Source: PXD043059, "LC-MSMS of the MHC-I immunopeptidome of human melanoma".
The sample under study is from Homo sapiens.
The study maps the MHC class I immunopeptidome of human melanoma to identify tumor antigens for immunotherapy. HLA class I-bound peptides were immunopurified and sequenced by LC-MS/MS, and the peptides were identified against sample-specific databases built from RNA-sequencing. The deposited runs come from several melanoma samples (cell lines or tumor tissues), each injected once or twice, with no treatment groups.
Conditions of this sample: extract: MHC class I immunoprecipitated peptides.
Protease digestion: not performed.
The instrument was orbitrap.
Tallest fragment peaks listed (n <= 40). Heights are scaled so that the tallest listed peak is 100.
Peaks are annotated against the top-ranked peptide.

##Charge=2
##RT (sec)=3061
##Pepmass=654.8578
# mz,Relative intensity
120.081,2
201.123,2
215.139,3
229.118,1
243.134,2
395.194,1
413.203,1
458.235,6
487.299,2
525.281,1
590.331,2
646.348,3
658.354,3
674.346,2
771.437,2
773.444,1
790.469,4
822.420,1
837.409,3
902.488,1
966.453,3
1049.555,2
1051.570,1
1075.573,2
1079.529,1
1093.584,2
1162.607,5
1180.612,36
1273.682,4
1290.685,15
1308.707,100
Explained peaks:
m/z 120.081: immonium F
m/z 215.139: a2
m/z 243.134: b2
m/z 487.299: y4
m/z 525.281: y8-NH3++
m/z 590.331: y9++
m/z 646.348: precursor-NH3++
m/z 773.444: y6-NH3
m/z 790.469: y6
m/z 822.420: b6
m/z 902.488: y7-NH3
m/z 1049.555: y8-NH3
m/z 1075.573: b8
m/z 1162.607: b9
m/z 1308.707: precursor
Proposed peptides: {"ELFEFRPRSK": 0.90}
PTMs: none | Calculated mass: 1307.6986 Da | Precursor error: +1.9 ppm | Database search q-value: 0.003 | Source protein: Insulin receptor substrate 2 (IRS2, Q9Y4H2) | Position in protein: 296-305 | Species: Homo sapiens | Neutral mass: 1307.701 Da | Stretches of unproven order: F3-E4, F5-R6, P7-R8